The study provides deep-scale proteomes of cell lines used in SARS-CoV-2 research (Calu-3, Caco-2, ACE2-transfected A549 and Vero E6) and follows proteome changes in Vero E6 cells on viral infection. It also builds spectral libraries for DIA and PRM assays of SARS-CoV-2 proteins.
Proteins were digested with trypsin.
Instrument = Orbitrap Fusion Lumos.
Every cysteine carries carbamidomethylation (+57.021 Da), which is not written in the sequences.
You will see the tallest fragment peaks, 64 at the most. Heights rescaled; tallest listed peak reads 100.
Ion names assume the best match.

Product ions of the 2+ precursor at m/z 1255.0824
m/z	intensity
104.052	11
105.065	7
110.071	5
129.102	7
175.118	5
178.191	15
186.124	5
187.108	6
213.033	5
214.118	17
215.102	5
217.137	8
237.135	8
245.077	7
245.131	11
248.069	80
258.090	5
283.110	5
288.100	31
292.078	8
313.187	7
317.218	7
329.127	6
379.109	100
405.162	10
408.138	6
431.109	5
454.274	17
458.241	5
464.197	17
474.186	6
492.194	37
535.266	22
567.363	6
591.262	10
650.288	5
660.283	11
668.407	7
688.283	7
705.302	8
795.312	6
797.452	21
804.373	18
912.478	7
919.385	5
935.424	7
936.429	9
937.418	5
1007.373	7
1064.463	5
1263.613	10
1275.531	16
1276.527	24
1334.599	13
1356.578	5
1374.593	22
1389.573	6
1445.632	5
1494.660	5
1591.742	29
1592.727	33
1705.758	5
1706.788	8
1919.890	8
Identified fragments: 317.22 (y3 +VAK) | 454.27 (y4 +H) | 567.36 (y5 +L) | 668.41 (y6 +T) | 797.45 (y7 +E) | 912.48 (y8 +D) | 1263.61 (y11 +STY) | 1591.74 (y14 +PCA) | 248.07 (b2 +SC) | 379.11 (b3 +M) | 492.19 (b4 +I) | 591.26 (b5 +V) | 705.30 (b6 +N) | 804.37 (b7 +V) | 129.10 (y1-H2O) | 474.19 (b4-H2O) | 688.28 (b6-NH3) | 464.20 (a4) | 186.12 (int. VN-CO) | 214.12 (int. VN) | 217.14 (int. MI-CO) | 237.14 (int. HV) | 245.08 (int. DE) | 245.13 (int. MI) | 258.09 (int. PC) | 292.08 (int. CM) | 313.19 (int. VNV) | 329.13 (int. PCA) | 405.16 (int. CMI) | 408.14 (int. YDE) | 458.24 (int. MIVN) | 104.05 (immonium M) | 110.07 (immonium H)
Peptide: SCMIVNVNPCASTYDETLHVAK
Reliability: 99%
Other contenders: -
Mods: only the fixed ones; Elemental formula: C105H169N29O36S3; Theoretical neutral mass: 2508.1447 Da; Mass error: +2.2 ppm; Matched intensity: 62%; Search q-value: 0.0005; Order not shown by the fragments: S1-C2, P9-A11, S12-Y14, V20-K22